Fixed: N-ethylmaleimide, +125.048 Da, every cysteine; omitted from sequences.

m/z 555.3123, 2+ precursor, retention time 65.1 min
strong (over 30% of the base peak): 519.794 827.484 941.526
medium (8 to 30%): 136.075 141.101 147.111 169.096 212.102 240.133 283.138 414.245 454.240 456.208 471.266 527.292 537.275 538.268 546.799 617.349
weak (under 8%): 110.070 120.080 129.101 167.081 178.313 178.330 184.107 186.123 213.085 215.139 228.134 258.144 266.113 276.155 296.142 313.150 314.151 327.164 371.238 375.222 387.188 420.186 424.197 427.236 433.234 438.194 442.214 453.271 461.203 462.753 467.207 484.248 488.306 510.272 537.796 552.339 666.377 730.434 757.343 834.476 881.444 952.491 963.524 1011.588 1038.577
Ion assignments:
mz,ion
827.484,y7
519.794,y9 2+
941.526,y8
212.102,internal PN
141.101,a2
471.266,y8 2+
414.245,y7 2+
169.096,b2
283.138,b3
546.799,precursor-NH3 2+
617.349,y5
147.111,y1
488.306,y4
730.434,y6
462.753,y8-NH3 2+
276.155,y2
129.101,y1-H2O
184.107,internal PN-CO
453.271,internal PLEL
375.222,y3
266.113,b3-NH3
258.144,y2-H2O
552.339,internal PLELV
1038.577,y9
834.476,b8
Peptide call: APNPLELVEK
Est. probability: 99%
Mods: none | Chemical formula: C50H84N12O16 | Monoisotopic mass: 1108.6128 Da | Precursor error: -2.5 ppm | Share of listed intensity explained: 65% | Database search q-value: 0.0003 | Observed mass: 1108.610 Da

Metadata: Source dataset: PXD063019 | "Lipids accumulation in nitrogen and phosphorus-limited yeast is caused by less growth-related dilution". Species in the dataset: Yarrowia lipolytica and Rhodotorula toruloides. Conditions of this sample: strain: IFO0880; material: cells; method: label-free data-dependent acquisition, Orbitrap Fusion Lumos. Proteolysis: trypsin. The spectra were recorded with HCD fragmentation.